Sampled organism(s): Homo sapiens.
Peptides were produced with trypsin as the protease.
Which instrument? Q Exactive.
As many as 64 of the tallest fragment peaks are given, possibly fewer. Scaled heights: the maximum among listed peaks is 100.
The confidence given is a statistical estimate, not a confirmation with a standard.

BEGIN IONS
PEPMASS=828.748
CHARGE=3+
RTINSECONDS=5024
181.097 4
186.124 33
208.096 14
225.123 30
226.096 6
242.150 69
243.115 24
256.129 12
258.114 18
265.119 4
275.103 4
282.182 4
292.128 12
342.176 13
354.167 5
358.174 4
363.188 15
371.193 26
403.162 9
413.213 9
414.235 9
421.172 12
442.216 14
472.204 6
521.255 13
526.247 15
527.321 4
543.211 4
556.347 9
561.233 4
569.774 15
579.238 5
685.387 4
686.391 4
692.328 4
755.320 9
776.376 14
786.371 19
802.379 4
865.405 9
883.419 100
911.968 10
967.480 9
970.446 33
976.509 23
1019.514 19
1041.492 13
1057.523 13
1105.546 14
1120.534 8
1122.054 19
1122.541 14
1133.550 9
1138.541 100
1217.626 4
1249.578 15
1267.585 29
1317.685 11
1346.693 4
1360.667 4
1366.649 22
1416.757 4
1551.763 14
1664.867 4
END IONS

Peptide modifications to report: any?
Yes, it bears carbamidomethylation on K9.

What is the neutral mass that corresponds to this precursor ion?
Evaluating 3 × (m/z − 1.00728) gives 2483.222 Da.

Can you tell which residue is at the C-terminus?
Lysine, K.

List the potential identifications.
1. LQEYQSAIK[Carbamidomethyl]VEPASPPYYSEK (highly likely)

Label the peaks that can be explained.
363.19: y3
526.25: y4
786.37: y6
883.42: y7
442.22: y7^2
970.45: y8
1041.49: y9
521.26: y9^2
1138.54: y10
569.77: y10^2
1267.59: y11
1366.65: y12
1551.76: y13
776.38: y13^2
1664.87: y14
911.97: y16^2
1057.52: y18^2
1122.05: y19^2
242.15: b2
371.19: b3
1346.69: b11
865.41: y7-H2O
1120.53: y10-H2O
1249.58: y11-H2O
967.48: y17-NH3^2
225.12: b2-NH3
354.17: b3-NH3
802.38: b7-H2O
256.13: int PAS
292.13: int YQ
358.17: int PPY
403.16: int QEY-H2O
414.24: int K[Carbamidomethyl]VE
421.17: int QEY
527.32: int IK[Carbamidomethyl]VE
543.21: int YYSE

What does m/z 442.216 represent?
m/z 442.216, ion y7^2, the last 7 residues (PPYYSEK), charge 2+.

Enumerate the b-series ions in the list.
b2, b3 and b11.